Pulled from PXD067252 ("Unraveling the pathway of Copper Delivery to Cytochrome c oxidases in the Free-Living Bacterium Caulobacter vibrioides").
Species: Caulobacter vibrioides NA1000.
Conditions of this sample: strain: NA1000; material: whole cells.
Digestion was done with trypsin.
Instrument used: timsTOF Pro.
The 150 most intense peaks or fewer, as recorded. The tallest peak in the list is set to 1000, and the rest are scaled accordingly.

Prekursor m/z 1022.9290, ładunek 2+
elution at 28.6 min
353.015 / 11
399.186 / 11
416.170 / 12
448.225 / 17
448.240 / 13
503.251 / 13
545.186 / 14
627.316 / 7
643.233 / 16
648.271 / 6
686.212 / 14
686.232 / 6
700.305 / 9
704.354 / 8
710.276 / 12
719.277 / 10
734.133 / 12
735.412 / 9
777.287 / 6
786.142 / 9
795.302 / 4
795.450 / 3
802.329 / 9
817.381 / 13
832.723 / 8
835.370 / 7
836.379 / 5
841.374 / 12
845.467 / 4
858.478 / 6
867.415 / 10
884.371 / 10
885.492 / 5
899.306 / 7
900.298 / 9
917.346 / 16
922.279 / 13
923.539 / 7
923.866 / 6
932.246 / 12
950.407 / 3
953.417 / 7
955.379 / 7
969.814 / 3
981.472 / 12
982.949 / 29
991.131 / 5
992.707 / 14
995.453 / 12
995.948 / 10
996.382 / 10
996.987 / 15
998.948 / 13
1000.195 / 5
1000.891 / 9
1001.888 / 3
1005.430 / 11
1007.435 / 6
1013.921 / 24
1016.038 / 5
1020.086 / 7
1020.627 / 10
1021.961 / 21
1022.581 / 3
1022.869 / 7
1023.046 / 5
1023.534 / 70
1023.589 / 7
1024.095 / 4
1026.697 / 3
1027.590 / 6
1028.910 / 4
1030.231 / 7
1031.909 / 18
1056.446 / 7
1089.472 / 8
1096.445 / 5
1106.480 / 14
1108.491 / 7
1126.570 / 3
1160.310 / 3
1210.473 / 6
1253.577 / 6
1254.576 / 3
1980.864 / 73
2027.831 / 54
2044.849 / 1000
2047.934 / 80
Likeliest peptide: HDYM(ox)QTFGVDSNADIC(cam)R
Confidence in the match: 60%
Competing matches: none
Matched peaks: {"2044.849": "p", "1013.921": "p-H2O++", "545.186": "b4-H2O", "1106.480": "y10", "448.240": "y3", "996.382": "b8", "1089.472": "y10-NH3", "835.370": "y7", "1210.473": "b10", "1253.577": "y11", "836.379": "y7 iso1", "950.407": "y8", "1254.576": "y11 iso1"}